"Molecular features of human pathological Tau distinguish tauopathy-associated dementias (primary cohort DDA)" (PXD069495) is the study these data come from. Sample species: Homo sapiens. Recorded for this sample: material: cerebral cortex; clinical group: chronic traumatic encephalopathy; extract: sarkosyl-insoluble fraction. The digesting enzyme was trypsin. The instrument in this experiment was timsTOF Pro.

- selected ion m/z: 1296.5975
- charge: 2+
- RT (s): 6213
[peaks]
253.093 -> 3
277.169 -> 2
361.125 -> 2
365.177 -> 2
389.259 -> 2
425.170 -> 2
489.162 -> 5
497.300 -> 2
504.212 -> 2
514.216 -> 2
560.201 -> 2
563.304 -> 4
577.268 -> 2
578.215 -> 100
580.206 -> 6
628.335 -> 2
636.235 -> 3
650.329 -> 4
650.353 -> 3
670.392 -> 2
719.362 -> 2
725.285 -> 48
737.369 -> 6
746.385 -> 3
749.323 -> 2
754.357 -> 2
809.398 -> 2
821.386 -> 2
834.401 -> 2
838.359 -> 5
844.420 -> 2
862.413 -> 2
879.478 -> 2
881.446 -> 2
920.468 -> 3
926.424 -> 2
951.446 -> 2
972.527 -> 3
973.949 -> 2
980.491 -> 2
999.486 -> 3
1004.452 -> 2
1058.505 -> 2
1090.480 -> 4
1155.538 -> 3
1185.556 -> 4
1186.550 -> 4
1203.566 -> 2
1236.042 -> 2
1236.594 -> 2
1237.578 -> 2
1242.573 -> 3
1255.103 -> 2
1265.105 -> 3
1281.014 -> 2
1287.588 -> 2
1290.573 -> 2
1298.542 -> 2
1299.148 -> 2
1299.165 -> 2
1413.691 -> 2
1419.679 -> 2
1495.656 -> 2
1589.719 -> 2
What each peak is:
| m/z | ion |
|---|---|
| 578.215 | y5 |
| 725.285 | y6 |
| 838.359 | y7 |
| 951.446 | y8 |
| 1155.538 | y10 |
| 1242.573 | y11 |
| 1090.480 | b11 |
| 1203.566 | b12 |
| 514.216 | y5-CH4SO |
| 560.201 | y5-H2O |
| 1185.556 | b12-H2O |
| 1186.550 | b12-NH3 |
| 1287.588 | parent-H2O++ |
| 489.162 | internal PDM[Oxidation]E |
Rank 1: NSLLGM[Oxidation]EGANSIFSGFLLFPDM[Oxidation]EA
Confidence: 90%
Calculated monoisotopic mass: 2591.1924 Da; Precursor error: -4.6 ppm; Organism: Homo sapiens; Observed mass: 2591.180 Da